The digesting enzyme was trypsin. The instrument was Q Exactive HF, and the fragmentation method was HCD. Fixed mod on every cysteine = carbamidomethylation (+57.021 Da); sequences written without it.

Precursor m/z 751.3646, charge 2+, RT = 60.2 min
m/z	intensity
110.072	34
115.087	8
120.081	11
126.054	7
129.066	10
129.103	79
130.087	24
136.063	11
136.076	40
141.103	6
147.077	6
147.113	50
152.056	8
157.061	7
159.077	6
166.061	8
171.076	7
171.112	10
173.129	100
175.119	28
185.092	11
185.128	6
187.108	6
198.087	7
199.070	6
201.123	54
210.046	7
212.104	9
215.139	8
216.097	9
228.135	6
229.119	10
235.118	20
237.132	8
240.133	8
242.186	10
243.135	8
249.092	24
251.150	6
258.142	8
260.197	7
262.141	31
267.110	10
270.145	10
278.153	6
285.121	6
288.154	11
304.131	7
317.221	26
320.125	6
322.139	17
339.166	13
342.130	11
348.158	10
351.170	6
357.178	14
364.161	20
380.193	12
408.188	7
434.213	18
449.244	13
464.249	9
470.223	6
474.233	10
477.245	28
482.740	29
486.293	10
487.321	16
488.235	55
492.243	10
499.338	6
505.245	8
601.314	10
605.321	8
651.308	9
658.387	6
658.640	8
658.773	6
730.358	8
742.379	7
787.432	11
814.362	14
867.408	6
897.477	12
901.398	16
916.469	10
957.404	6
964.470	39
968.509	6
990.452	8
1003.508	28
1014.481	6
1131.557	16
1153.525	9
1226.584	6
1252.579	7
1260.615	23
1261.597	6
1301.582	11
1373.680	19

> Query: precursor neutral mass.
1500.715 Da. Working: subtract the proton mass 1.00728 from the m/z, then multiply by 2.

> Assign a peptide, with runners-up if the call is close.
1. SISSYPHEIPEDK: 0.99

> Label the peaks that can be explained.
147.113 y1 +K
262.141 y2 +D
488.235 y4 +PE
601.314 y5 +I
730.358 y6 +E
867.408 y7 +H
434.213 y7^2+
964.470 y8 +P
482.740 y8^2+
1301.582 y11 +SSY
651.308 y11^2+
201.123 b2 +SI
288.154 b3 +S
901.398 b8
1014.481 b9 +I
129.103 y1-H2O
130.087 y1-NH3
470.223 y4-H2O
474.233 y8-NH3^2+
270.145 b3-H2O
357.178 b4-H2O
173.129 a2
215.139 EI-CO internal
235.118 PH internal
243.135 EI internal
267.110 HE internal
342.130 PED internal
364.161 PHE internal
380.193 HEI internal
477.245 PHEI internal
110.072 immonium H
136.076 immonium Y

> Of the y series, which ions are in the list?
y1, y2, y4, y5, y6, y7, y8 and y11.

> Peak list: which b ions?
b2, b3, b8 and b9.

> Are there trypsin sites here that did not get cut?
No site was missed.

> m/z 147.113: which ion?
m/z 147.113 is assigned as y1, that is, the last residue (K), charge 1+.